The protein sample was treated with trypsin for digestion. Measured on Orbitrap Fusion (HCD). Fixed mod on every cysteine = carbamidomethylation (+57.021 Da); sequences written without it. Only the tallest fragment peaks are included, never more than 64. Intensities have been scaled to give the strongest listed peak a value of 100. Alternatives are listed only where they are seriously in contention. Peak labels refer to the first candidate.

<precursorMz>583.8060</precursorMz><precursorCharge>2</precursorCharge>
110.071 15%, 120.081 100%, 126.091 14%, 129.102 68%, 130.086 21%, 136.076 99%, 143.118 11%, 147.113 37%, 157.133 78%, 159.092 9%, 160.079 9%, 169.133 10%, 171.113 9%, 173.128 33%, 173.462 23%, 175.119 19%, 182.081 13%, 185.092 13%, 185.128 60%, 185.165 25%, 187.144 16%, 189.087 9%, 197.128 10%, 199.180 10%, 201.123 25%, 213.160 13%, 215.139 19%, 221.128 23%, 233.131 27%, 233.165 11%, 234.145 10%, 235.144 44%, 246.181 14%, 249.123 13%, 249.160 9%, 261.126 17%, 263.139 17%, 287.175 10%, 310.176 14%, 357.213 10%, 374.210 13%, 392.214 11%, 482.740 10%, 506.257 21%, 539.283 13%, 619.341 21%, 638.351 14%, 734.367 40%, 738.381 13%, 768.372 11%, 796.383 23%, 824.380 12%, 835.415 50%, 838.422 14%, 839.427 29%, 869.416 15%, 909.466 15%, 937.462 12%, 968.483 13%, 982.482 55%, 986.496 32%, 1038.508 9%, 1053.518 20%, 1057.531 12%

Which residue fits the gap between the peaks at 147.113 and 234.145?
That is a gap of 87.032, so it matches serine (S) (residue mass 87.032).

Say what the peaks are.
147.113 (y1+ +K), 234.145 (y2+ +S), 392.214 (y4+ +GT), 506.257 (y5+ +N), 619.341 (y6+ +I), 310.176 (y6++), 734.367 (y7+ +D), 835.415 (y8+ +T), 982.482 (y9+ +F), 1053.518 (y10+ +A), 185.128 (b2+ +LA), 129.102 (y1-H2O+), 130.086 (y1-NH3+), 482.740 (y9-H2O++), 157.133 (a2+), 120.081 (F immonium)

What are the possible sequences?
LAFTDINGTSK
Match probability: 0.99
Other possibilities: n/a

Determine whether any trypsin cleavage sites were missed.
It has none.

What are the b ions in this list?
b2.